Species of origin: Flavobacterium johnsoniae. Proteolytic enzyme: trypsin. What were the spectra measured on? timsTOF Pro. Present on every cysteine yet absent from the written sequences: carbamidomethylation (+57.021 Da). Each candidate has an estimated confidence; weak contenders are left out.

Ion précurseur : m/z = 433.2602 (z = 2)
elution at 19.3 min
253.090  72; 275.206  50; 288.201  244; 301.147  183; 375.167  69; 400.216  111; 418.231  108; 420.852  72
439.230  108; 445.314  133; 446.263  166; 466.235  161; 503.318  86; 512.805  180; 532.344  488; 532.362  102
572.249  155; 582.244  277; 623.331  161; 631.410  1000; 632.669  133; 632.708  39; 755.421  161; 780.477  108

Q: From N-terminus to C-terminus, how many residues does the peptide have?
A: The peptide is 7 residues long.

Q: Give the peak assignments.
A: 275.206 = y2, 532.344 = y4, 631.410 = y5

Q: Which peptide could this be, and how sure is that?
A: SFVKEKK - high, 85%